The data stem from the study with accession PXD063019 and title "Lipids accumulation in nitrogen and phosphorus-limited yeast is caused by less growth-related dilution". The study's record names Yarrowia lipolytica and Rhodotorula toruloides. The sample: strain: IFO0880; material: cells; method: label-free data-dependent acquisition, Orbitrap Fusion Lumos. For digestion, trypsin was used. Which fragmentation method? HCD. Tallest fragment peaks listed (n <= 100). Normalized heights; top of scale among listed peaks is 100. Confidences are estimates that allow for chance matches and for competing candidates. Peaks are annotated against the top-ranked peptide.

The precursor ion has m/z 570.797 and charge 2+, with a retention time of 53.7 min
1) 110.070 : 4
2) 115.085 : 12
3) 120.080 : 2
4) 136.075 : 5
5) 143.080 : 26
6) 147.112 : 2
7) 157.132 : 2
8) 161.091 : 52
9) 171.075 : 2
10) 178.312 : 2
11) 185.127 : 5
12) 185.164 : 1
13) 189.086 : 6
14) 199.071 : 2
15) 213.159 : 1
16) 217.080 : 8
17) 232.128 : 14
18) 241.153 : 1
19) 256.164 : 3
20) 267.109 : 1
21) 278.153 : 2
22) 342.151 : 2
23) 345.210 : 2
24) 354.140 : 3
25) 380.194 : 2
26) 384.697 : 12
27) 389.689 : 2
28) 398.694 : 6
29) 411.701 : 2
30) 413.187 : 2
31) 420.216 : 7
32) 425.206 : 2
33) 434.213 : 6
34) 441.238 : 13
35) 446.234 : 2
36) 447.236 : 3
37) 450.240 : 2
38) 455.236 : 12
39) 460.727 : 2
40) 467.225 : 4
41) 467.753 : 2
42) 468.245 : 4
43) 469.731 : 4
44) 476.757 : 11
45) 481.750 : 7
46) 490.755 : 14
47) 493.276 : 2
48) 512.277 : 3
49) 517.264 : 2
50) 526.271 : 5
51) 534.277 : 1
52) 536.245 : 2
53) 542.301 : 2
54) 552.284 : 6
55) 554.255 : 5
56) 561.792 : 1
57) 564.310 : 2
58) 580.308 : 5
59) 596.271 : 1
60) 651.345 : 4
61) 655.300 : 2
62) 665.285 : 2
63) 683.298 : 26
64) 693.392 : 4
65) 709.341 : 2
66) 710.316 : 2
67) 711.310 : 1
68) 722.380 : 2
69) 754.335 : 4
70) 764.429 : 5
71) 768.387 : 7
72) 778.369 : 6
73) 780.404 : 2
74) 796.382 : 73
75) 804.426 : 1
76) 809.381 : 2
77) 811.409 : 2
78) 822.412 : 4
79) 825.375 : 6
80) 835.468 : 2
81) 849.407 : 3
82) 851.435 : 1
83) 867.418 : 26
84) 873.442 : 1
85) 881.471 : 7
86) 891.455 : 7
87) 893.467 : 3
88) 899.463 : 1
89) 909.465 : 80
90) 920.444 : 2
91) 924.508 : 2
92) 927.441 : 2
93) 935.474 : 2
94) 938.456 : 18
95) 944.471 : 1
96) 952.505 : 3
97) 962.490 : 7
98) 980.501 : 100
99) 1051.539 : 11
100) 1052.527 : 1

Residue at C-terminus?
That is alanine (A).

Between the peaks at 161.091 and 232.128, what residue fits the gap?
With a residue mass of 71.037, alanine (A) matches the gap of 71.037.

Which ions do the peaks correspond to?
ion	m/z
y2 +AA	161.091
y3 +A	232.128
y4 +I	345.210
y9	924.508
b2 +SE	217.080
b5 +LSH	554.255
b6 +E	683.298
b6^2	342.151
b7 +L	796.382
b7^2	398.694
b8 +I	909.465
b8^2	455.236
b9 +A	980.501
b9^2	490.755
b10 +A	1051.539
b10^2	526.271
y2-18	143.080
b2-18	199.071
b5-18	536.245
b6-18	665.285
b7-18	778.369
b7-18^2	389.689
b8-18	891.455
b8-18^2	446.234
b9-18	962.490
b9-18^2	481.750
b10-18^2	517.264
a2	189.086
a6	655.300
a7	768.387
a8	881.471
a9	952.505
p-18^2	561.792
internal IA-28	157.132
internal IA	185.127
internal IAA	256.164
internal HE	267.109
internal SHE	354.140
internal HEL	380.194
internal ELSH	467.225
internal HELI	493.276
immonium H	110.070

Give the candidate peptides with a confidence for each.
1) SELSHELIAAA - almost certain

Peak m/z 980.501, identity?
The m/z 980.501 peak is b9, meaning the first 9 residues (SELSHELIA), charge 1+.